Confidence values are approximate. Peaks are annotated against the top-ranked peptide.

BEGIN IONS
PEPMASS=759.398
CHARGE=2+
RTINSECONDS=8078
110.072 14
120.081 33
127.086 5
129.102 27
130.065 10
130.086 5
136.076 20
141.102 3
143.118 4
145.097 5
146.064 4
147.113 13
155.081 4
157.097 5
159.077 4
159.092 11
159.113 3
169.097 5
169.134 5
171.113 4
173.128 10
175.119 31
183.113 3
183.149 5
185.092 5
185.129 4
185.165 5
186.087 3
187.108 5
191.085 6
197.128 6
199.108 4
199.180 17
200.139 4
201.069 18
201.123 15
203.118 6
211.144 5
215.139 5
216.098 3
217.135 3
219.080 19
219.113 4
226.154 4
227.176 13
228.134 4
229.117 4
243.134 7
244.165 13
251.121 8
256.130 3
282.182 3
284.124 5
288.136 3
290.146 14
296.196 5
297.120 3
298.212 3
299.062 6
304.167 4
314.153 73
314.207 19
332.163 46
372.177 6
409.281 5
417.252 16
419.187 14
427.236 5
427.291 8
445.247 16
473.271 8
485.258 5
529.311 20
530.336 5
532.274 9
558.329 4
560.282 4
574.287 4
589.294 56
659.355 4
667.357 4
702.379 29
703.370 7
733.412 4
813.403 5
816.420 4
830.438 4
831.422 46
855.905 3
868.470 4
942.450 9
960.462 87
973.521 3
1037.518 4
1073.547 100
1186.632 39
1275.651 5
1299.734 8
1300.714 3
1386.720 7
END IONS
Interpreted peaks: 143.118 -> internal-LG-28; 171.113 -> internal-LG; 173.128 -> internal-SL-28; 175.119 -> y1; 183.113 -> internal-SL-18; 191.085 -> a2; 199.180 -> internal-LL-28; 201.069 -> b2-18; 201.123 -> internal-SL; 215.139 -> internal-LE-28; 219.080 -> b2; 227.176 -> internal-LL; 243.134 -> internal-LE; 290.146 -> y2; 296.196 -> internal-SLL-18; 304.167 -> a3; 314.153 -> b3-18; 314.207 -> internal-SLL; 332.163 -> b3; 372.177 -> internal-LEE; 417.252 -> a4; 419.187 -> y3; 427.236 -> b4-18; 427.291 -> internal-SLLL; 445.247 -> b4; 485.258 -> internal-LLEE; 530.336 -> a5; 532.274 -> y4; 558.329 -> b5; 589.294 -> y5; 702.379 -> y6; 813.403 -> y7-18; 816.420 -> b7; 831.422 -> y7; 942.450 -> y8-18; 960.462 -> y8; 1073.547 -> y9; 1186.632 -> y10
Proposed sequence: MSLLLEELGIEDR, probability 0.99
Chemical formula: C65H112N16O23S; Bond coverage: 11 of 12; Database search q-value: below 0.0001; Residues the ladder does not order: M1-S2

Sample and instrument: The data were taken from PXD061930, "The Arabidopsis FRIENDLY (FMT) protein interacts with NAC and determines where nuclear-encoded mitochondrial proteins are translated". The sample was prepared from Arabidopsis thaliana. Conditions of this sample: material: seedlings; time: 8 days growth, 6 h biotin labelling; medium: liquid medium; extract: streptavidin-purified biotinylated proteins, on-bead trypsin digest. Enzymatic digestion was performed using trypsin. The mass spectrometer used for acquisition was Q Exactive Plus.